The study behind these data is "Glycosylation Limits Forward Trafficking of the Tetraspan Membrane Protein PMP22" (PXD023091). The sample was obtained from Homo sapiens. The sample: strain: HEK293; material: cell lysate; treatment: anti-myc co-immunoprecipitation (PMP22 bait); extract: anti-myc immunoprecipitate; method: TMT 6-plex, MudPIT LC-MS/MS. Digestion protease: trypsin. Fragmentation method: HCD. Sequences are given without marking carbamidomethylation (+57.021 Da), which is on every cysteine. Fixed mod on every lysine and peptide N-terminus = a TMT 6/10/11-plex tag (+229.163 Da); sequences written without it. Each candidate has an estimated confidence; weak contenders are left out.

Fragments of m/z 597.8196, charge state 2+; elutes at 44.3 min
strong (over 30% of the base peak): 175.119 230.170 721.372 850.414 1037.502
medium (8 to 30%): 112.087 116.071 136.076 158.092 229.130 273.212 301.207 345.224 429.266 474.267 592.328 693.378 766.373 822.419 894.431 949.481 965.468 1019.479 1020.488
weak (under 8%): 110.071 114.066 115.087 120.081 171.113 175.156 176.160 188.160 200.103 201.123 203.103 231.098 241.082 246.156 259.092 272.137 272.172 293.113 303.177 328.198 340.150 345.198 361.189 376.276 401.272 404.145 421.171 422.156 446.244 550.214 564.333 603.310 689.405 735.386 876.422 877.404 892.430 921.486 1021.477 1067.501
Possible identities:
* AQYEEVAR | near certain
Modified residues: only the fixed ones
Monoisotopic mass: 1193.6243 Da
Precursor mass error: +0.3 ppm
Intensity explained: 68%
Bond coverage: 7 of 7
Source protein: Keratin, type II cuticular Hb4 (KRT84, Q9NSB2)
Position in protein: 339-346
Neutral mass: 1193.625 Da
Stretches of unproven order: none
Ion assignments: immonium R-NH3 = 112.087 | immonium Y = 136.076 | y1-NH3+ = 158.092 | VA internal = 171.113 | y1+ = 175.119 | y2-NH3+ = 229.130 | cleaved tag = 230.170 | EE-CO internal = 231.098 | EE-H2O internal = 241.082 | y2+ = 246.156 | EE internal = 259.092 | a1+ = 273.212 | YE internal = 293.113 | b1+ = 301.207 | y3-NH3+ = 328.198 | y3+ = 345.224 | a2+ = 401.272 | YEE-H2O internal = 404.145 | QYE internal = 421.171 | YEE internal = 422.156 | b2+ = 429.266 | y4+ = 474.267 | QYEE internal = 550.214 | a3+ = 564.333 | b3+ = 592.328 | y5+ = 603.310 | a4+ = 693.378 | b4+ = 721.372 | y6+ = 766.373 | a5+ = 822.419 | b5+ = 850.414 | y7-H2O+ = 876.422 | y7-NH3+ = 877.404 | y7+ = 894.431 | a6+ = 921.486 | b6+ = 949.481